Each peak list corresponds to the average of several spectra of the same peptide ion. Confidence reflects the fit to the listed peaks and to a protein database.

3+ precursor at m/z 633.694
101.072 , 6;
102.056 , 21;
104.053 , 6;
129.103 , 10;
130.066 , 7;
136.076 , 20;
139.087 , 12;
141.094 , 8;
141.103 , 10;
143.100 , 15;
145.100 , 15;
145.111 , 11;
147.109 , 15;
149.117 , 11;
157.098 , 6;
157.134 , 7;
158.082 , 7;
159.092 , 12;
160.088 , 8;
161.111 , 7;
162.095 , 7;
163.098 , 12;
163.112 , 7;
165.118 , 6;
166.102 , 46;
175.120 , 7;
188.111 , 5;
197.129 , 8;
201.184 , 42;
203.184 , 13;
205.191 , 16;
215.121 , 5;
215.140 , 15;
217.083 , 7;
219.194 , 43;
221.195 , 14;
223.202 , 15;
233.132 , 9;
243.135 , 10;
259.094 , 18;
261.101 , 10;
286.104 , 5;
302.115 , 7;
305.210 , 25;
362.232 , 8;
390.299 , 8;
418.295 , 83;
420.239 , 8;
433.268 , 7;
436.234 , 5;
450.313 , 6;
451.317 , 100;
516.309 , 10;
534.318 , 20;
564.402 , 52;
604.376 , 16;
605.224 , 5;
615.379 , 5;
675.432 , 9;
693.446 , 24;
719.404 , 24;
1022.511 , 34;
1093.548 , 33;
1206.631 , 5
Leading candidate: [iTRAQ8plex]-IWDSTDALELK[iTRAQ8plex]
P(correct): 99%
Mods: an iTRAQ 8-plex tag on the N-terminus and an iTRAQ 8-plex tag on K11 | Monoisotopic mass: 1898.0611 Da | Share of listed intensity explained: 43% | Protein match: Dihydrolipoyl dehydrogenase (lpdA, P0A9P0) | Protein positions: 162-172 | Taxon: Escherichia coli | Residues the ladder does not order: S4-D6
Identified fragments: y1 = 451.317 | b1 = 418.295 | y2 = 564.402 | b6 = 1022.511 | b7 = 1093.548 | intact tag = 305.210 | y3 = 693.446 | b3 = 719.404 | imm E = 102.056 | b2 = 604.376 | imm W = 159.092 | y3-H2O = 675.432 | a1 = 390.299 | b8 = 1206.631

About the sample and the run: The sample was taken from Escherichia coli. For these spectra the fragmentation method was HCD.